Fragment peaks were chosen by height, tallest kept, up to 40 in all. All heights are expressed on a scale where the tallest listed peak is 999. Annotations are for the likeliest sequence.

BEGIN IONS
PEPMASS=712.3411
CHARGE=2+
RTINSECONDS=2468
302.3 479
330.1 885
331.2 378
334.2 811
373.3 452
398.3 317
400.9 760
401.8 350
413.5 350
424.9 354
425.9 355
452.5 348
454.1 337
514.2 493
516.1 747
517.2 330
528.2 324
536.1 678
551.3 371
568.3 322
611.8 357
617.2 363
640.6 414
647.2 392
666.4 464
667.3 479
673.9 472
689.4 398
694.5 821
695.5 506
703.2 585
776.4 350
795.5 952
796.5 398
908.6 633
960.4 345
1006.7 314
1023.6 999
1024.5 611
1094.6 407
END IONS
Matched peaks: y9 at 1023.6, y7 at 795.5, b3 at 330.1, b5 at 516.1, y8 at 908.6, y9 iso1 at 1024.5, p-H2O^2 at 703.2, a3 at 302.3, y6 at 666.4, y10 at 1094.6, y7 iso1 at 796.5, y5 at 551.3, b5 iso1 at 517.2, y7^2 at 398.3
Candidates, best first:
1. (pyro)-QAFADLEDGSFIK, probability 0.98
Mods: cyclisation to pyroglutamate on the N-terminus
Chemical formula: C65H94N14O22
Monoisotopic mass: 1422.6667 Da
Precursor error: +0.7 ppm
Share of listed intensity explained: 42%
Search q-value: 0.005
Neutral mass: 1422.668 Da
Residues whose order the peaks leave open: Q1-F3, G9-K13

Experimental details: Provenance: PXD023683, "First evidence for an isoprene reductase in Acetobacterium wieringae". Conditions of this sample: organism: enrichment culture (Acetobacterium wieringae and Comamonas sp.); material: cells; medium: H2/bicarbonate minimal medium; treatment: isoprene; time: 10 days. Digestion enzyme: trypsin. Tandem mass spectra were obtained on Orbitrap Fusion Lumos by means of HCD fragmentation. Low-resolution MS/MS; allow 0.5 m/z on fragment masses.